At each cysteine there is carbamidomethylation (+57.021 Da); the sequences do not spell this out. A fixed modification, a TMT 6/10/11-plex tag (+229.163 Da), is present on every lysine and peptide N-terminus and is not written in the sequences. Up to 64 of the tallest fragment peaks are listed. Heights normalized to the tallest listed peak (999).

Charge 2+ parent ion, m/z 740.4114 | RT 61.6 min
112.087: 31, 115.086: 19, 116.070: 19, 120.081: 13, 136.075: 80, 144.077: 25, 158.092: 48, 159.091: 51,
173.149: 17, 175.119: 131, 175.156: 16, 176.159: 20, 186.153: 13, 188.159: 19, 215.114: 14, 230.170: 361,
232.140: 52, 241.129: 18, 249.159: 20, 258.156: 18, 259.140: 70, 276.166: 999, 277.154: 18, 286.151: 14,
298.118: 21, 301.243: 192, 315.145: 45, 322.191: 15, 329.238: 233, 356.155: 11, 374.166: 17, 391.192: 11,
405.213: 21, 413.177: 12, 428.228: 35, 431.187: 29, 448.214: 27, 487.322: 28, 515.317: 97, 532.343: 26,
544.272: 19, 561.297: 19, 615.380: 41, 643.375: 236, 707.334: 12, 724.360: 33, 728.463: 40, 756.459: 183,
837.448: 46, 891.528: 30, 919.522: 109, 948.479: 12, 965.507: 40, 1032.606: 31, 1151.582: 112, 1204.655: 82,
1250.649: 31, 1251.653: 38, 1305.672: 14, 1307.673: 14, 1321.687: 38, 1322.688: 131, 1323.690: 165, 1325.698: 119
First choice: VWQLYIGDTR
How sure: 99%
Not ruled out: nothing close
Formula: C66[13C]4H107N16[15N]O18
Monoisotopic mass: 1478.8085 Da
Precursor error: -0.1 ppm
Matched intensity: 80%
Bond coverage: 9 of 9
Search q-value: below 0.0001
Measured neutral mass: 1478.808 Da
Order not shown by the fragments: none
Annotated peaks:
175.119: y1
276.166: y2
391.192: y3
448.214: y4
561.297: y5
724.360: y6
837.448: y7
965.507: y8
1151.582: y9
329.238: b1
515.317: b2
643.375: b3
756.459: b4
919.522: b5
1032.606: b6
1204.655: b8
158.092: y1-NH3
258.156: y2-H2O
259.140: y2-NH3
374.166: y3-NH3
431.187: y4-NH3
544.272: y5-NH3
707.334: y6-NH3
948.479: y8-NH3
301.243: a1
487.322: a2
615.380: a3
728.463: a4
891.528: a5
249.159: int LY-CO
277.154: int LY
315.145: int WQ
405.213: int QLY
428.228: int WQL
112.087: immonium R-NH3
136.075: immonium Y
159.091: immonium W
230.170: tag ion

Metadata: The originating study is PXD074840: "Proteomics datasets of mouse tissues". The sample was obtained from Mus musculus. The digest was prepared with trypsin. Spectra were acquired by HCD fragmentation; the instrument was Orbitrap Exploris 240.